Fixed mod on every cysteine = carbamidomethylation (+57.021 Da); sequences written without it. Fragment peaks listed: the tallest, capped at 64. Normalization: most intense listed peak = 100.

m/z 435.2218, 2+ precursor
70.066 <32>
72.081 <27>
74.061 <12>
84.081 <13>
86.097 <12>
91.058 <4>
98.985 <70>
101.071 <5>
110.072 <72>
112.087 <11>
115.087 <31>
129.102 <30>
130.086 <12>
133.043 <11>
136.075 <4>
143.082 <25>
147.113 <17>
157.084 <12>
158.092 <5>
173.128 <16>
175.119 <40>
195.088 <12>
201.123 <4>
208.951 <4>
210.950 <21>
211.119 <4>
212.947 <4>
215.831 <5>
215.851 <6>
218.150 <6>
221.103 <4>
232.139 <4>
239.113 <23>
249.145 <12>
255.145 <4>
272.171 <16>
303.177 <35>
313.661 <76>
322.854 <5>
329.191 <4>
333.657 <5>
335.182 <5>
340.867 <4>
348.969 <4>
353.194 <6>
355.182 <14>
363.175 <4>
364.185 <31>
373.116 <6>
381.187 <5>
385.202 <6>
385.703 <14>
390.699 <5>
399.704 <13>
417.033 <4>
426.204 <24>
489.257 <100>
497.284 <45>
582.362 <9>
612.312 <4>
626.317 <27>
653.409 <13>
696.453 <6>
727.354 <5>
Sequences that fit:
- AATHWAGR, 0.99
Formula: C38H56N14O10
Matched intensity: 51%
Bonds covered: 7 of 7
Protein: DJ-1/PfpI domain-containing protein (FRAAL5358, Q0REW3)
Residues: 125-132
Species: Frankia alni
Precursor neutral mass: 868.429 Da
Peak annotations: 74.061 T immonium; 110.072 H immonium; 112.087 R-NH3 immonium; 115.087 a(2); 143.082 b(2); 158.092 y(1)-NH3; 175.119 y(1); 211.119 internal TH-CO; 221.103 internal TH-H2O; 232.139 y(2); 239.113 internal TH; 303.177 y(3); 313.661 y(5)++; 353.194 a(4); 355.182 y(6)-H2O++; 363.175 b(4)-H2O; 364.185 y(6)++; 381.187 b(4); 390.699 y(7)-H2O++; 399.704 y(7)++; 489.257 y(4); 626.317 y(5)

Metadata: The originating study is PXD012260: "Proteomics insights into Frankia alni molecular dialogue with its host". The sample was obtained from Frankia alni ACN14a. Recorded for this sample: strain: ACN14a. Digest: trypsin. Mass spectrometer used: Q Exactive.